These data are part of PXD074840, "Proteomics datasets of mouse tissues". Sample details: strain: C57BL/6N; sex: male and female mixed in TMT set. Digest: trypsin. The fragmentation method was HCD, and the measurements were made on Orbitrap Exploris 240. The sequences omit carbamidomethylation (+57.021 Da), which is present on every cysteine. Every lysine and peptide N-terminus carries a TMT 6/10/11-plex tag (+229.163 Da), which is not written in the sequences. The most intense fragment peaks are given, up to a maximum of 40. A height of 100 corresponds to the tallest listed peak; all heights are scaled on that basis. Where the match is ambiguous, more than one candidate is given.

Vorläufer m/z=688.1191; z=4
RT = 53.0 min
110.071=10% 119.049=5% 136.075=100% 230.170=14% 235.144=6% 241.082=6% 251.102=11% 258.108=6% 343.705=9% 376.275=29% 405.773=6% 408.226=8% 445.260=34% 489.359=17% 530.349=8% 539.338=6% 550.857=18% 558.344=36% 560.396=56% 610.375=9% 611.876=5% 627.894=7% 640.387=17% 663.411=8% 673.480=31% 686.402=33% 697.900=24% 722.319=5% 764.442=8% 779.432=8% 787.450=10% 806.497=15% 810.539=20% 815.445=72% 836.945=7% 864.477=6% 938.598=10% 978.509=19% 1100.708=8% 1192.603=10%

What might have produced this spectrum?
SQIQEYVDYN(deam)GGAGVQHIALK [secure]

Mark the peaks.
y1: 376.275
y2: 489.359
y3: 560.396
y4: 673.480
y5: 810.539
y5++: 405.773
y6: 938.598
y10++: 611.876
y11++: 640.387
y12++: 697.900
y13++: 779.432
y14++: 836.945
b2: 445.260
b3: 558.344
b4: 686.402
b5: 815.445
b6: 978.509
b8: 1192.603
y8-NH3++: 539.338
a3: 530.349
a5: 787.450
internal QE: 258.108
Imm-H: 110.071
Imm-Y: 136.075
whole tag: 230.170

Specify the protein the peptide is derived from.
4-hydroxyphenylpyruvate dioxygenase (Hpd, P49429), residues 250 to 270.

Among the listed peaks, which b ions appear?
b2, b3, b4, b5, b6 and b8.

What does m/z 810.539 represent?
The peak at m/z 810.539 belongs to y5, i.e. the last 5 residues (HIALK), charge 1+.